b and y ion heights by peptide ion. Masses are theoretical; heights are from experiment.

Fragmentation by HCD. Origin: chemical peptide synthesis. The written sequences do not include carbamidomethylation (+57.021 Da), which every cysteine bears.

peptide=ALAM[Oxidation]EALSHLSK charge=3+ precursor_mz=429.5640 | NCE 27
147.1128 10 y1
185.1284 46 b2
234.1448 20 y2
242.6475 1 y4^2
256.1656 4 b3
286.1635 3 y5^2
342.7056 3 y6^2
347.2289 12 y3
378.2242 4 y7^2
403.2010 1 b4
442.7455 7 y8^2
516.2631 38 y9^2
532.2436 6 b5
551.7817 100 y10^2
571.3198 25 y5
603.2807 1 b6
608.3237 12 y11^2
684.4039 20 y6
755.4410 20 y7
884.4836 38 y8
1031.5190 2 y9

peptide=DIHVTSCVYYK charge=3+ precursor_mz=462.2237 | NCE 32
147.1128 50 y1
229.1183 3 b2
283.6503 2 b5^2
310.1761 82 y2
366.1772 76 b3
366.6729 2 y5^2
465.2456 47 b4
473.2395 100 y3
566.2933 41 b5
572.3079 43 y4
635.3184 27 y10^2
653.3253 23 b6
732.3385 17 y5
813.3560 12 b7
819.3705 7 y6
920.4182 2 y7

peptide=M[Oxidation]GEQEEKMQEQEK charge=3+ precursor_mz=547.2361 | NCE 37
147.1128 42 y1
205.0641 29 b2
276.1554 24 y2
334.1067 25 b3
404.2140 20 y3
460.7289 30 y7^2
462.1653 3 b4
525.2502 10 y8^2
533.2566 51 y4
589.7715 5 y9^2
591.2079 4 b5
653.8008 4 y10^2
661.3151 54 y5
746.8328 25 y12^2
792.3557 100 y6
920.4506 33 y7
1049.4932 14 y8
1178.5358 13 y9

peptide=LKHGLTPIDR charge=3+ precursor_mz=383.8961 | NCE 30
175.1190 41 y1
242.1863 4 b2
250.6450 56 y4^2
290.1459 23 y2
301.1689 3 y5^2
325.7029 5 b6^2
403.2299 38 y3
436.2667 8 b4
454.7511 7 y8^2
500.2827 100 y4
549.3508 4 b5
601.3304 5 y5
771.4359 4 y7

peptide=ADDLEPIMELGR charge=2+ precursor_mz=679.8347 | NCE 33
175.1190 4 y1
187.0713 7 b2
232.1404 3 y2
302.0983 43 b3
345.2245 6 y3
408.2258 6 y7^2
415.1823 6 b4
474.2671 4 y4
544.2249 3 b5
605.3076 9 y5
718.3916 3 y6
815.4444 100 y7
944.4870 16 y8
1057.5710 3 y9
1172.5980 2 y10

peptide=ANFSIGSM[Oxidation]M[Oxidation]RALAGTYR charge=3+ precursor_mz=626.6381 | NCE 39
175.1190 52 y1
186.0873 100 b2
333.1557 14 b3
338.1823 8 y2
420.1878 5 b4
439.2299 3 y3
454.2591 12 y8^2
496.2514 19 y4
527.7767 3 y9^2
567.2885 23 y5
601.2944 3 y10^2
656.3129 3 b12^2
673.3212 16 y12^2
680.3726 17 y6
720.3421 2 b14^2
729.8632 6 y13^2
751.4097 20 y7
773.3793 7 y14^2
846.9135 2 y15^2
1201.5817 2 y10

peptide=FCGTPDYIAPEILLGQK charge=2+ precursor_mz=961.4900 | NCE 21
147.1128 2 y1
275.1714 2 y2
308.1064 31 b2
332.1928 11 y3
365.1278 9 b3
445.2769 5 y4
466.1755 82 b4
541.3344 31 y10^2
558.3610 6 y5
563.2283 2 b5
671.4450 2 y6
678.2552 5 b6
728.9059 26 y13^2
779.4298 5 y14^2
807.9405 6 y15^2
841.3185 10 b7
887.9558 7 y16^2
897.5404 45 y8
954.4026 25 b8
968.5775 63 y9
1025.4397 16 b9
1081.6616 19 y10
1244.7249 10 y11
1359.7518 3 y12
1456.8046 100 y13
1477.7031 2 b13
1557.8523 2 y14
1590.7872 2 b14
1614.8738 10 y15

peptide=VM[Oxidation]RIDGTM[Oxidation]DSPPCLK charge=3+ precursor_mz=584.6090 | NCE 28
147.1128 23 y1
260.1969 6 y2
307.6702 25 y5^2
395.1998 6 b7^2
403.2122 6 b3
420.2275 8 y3
468.7175 13 b8^2
482.2173 13 y8^2
516.2963 7 b4
517.2803 28 y4
526.2310 34 b9^2
569.7470 24 b10^2
614.3331 100 y5
631.3232 15 b5
701.3651 27 y6
753.3580 13 y13^2
789.3923 25 b7
816.3920 43 y7
826.8757 16 y14^2
936.4277 7 b8
963.4274 6 y8
1138.4867 7 b10